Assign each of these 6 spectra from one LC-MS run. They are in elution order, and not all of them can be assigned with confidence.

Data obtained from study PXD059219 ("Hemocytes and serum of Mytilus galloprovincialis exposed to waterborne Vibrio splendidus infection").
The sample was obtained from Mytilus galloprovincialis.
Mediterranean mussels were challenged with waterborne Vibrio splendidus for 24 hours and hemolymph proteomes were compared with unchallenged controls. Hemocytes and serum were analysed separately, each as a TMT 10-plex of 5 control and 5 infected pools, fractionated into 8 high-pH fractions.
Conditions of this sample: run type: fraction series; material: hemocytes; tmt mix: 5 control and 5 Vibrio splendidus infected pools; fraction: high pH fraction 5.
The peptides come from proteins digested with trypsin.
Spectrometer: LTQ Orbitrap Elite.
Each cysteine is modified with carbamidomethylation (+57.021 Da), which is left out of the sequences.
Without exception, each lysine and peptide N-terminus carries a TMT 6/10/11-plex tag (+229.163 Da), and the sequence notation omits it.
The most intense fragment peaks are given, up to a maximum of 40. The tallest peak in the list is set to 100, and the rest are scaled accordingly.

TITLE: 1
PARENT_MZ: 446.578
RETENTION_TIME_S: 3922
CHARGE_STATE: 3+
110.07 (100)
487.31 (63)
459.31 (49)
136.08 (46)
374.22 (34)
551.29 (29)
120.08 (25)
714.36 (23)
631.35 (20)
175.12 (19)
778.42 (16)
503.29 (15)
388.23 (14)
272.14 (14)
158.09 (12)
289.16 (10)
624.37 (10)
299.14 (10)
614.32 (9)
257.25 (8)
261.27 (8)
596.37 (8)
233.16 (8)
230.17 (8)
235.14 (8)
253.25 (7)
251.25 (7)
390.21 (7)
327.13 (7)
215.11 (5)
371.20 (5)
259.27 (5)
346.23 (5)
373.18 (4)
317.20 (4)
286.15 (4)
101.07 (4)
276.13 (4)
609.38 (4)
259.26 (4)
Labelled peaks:
y1 +R	175.12
y3 +GG	289.16
y4 +V	388.23
y5 +Y	551.29
y6 +Y	714.36
b1 +S	317.20
b2 +G	374.22
b3 +L	487.31
b4 +H	624.37
y1-NH3	158.09
y2-NH3	215.11
y3-NH3	272.14
y4-NH3	371.20
a2	346.23
a3	459.31
a4	596.37
YY-CO internal	299.14
YY internal	327.13
Imm-H	110.07
Imm-Y	136.08
cleaved tag	230.17
Matches: {"SGLHYYVGGR": 0.50, "SGIHYYVGGR": 0.50}
Precursor neutral mass: 1336.712 Da

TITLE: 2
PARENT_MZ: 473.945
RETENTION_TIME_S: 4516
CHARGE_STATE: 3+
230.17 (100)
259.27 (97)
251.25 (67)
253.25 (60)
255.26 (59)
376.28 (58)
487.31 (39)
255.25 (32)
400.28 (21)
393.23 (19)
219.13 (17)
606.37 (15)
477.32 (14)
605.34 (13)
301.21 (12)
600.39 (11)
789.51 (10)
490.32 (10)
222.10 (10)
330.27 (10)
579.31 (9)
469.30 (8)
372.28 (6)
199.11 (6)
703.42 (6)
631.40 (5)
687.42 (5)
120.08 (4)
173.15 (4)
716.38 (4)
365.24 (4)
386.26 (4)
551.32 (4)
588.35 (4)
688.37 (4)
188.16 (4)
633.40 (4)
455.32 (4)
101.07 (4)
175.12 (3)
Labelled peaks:
y1 +K	376.28
y2 +N	490.32
y3 +D	605.34
b1 +A	301.21
b2 +V	400.28
b3 +S	487.31
b4 +L	600.39
b5 +S	687.42
y4-NH3	716.38
b3-H2O	469.30
a2	372.28
Imm-Q	101.07
cleaved tag	230.17
Matches: {"AVSLSQDNK": 0.99}
Molecular formula: C55[13C]8H108N14[15N]2O20
Precursor neutral mass: 1418.813 Da

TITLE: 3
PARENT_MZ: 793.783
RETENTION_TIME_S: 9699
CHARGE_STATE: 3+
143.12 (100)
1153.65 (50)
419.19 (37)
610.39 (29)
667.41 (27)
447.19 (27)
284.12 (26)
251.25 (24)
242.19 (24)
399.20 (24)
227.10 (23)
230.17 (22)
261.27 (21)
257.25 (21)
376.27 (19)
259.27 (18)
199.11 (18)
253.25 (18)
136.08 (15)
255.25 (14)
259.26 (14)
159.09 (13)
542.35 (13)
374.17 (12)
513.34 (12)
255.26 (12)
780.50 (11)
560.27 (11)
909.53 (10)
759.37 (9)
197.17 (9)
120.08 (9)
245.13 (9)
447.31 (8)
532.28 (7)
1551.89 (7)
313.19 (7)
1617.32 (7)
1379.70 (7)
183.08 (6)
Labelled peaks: no assignments
Matches: no confident match
Precursor neutral mass: 2378.327 Da

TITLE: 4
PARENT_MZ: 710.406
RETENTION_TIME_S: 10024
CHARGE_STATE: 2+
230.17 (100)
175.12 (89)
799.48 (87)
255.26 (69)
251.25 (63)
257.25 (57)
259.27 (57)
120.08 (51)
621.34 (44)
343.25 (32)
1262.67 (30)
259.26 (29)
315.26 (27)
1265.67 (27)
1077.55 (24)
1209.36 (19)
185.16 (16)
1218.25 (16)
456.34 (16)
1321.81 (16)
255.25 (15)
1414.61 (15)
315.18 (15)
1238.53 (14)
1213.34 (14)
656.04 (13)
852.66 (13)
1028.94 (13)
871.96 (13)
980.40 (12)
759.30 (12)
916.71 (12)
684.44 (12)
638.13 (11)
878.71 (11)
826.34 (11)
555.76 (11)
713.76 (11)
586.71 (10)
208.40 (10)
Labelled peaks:
y1 +R	175.12
y5	621.34
y9	1077.55
b1 +I	343.25
b2 +L	456.34
b4 +VE	684.44
b5 +D	799.48
a1	315.26
Imm-F	120.08
cleaved tag	230.17
Matches: {"ILVEDLFADR": 0.70}
Precursor neutral mass: 1418.797 Da

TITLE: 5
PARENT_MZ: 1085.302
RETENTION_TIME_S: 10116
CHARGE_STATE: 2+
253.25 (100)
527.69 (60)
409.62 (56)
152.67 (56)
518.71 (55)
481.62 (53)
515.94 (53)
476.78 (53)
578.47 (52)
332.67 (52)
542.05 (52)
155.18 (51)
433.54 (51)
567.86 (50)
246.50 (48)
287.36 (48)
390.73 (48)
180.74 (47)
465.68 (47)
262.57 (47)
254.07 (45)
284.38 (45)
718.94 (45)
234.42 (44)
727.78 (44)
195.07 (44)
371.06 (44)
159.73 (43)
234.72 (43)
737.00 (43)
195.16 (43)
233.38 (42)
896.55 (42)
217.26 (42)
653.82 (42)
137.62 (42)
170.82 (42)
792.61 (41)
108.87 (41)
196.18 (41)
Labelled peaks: no assignments
Matches: no peptide assigned
Precursor neutral mass: 2168.589 Da

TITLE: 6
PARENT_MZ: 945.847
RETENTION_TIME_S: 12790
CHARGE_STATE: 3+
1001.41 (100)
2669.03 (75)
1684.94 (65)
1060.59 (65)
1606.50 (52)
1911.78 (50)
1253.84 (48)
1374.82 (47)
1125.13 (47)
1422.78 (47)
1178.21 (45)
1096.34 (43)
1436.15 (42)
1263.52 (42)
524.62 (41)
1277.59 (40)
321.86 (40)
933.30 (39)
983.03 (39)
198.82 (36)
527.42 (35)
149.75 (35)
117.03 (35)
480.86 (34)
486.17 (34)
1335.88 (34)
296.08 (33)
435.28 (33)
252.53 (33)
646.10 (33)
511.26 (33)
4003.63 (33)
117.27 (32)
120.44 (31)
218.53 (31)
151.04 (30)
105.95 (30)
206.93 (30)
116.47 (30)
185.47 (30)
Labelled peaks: no assignments
Matches: unidentified
Precursor neutral mass: 2834.519 Da